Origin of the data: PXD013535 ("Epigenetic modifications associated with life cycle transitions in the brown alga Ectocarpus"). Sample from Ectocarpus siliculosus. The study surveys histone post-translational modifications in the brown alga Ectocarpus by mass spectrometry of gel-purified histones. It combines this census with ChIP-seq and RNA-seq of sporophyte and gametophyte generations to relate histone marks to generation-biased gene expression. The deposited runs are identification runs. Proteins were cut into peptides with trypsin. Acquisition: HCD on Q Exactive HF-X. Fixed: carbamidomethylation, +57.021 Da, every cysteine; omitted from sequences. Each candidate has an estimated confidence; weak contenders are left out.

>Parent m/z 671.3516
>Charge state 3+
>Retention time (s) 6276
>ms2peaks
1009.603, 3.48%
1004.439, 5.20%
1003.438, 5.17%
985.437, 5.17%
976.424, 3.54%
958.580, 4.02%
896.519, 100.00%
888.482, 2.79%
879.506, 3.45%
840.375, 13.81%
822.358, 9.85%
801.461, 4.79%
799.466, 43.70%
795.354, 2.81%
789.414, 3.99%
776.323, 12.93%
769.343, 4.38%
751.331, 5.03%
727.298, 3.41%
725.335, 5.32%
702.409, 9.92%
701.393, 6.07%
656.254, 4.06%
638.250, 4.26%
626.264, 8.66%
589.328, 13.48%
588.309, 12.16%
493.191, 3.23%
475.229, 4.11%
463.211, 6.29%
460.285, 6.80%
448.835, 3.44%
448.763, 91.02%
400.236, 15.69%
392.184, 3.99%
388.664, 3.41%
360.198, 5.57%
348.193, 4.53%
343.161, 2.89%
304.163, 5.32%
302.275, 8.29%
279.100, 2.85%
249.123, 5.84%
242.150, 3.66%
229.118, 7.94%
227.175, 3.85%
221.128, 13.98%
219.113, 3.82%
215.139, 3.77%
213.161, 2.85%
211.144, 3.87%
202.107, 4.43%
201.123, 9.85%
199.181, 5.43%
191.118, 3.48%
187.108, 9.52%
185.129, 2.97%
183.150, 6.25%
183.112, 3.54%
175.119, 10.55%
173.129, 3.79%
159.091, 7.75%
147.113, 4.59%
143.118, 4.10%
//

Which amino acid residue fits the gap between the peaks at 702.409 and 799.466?
Spacing 97.057 -> proline (P), residue mass 97.053.

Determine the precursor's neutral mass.
Evaluating 3 × (m/z − 1.00728) gives 2011.033 Da.

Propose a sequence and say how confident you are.
TFEDYLAYLPPLEIATR
Estimated confidence: 99%

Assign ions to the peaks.
175.119 → y1
183.150 → internal LP-CO
185.129 → internal LA
211.144 → internal LP
221.128 → a2
249.123 → b2
348.193 → internal YLA
392.184 → internal DYL
400.236 → y7++
448.763 → y8++
460.285 → y4
493.191 → b4
589.328 → y5
638.250 → b5-H2O
656.254 → b5
702.409 → y6
751.331 → b6-H2O
769.343 → b6
799.466 → y7
822.358 → b7-H2O
840.375 → b7
896.519 → y8
985.437 → b8-H2O
1003.438 → b8
1004.439 → b8 M+1
1009.603 → y9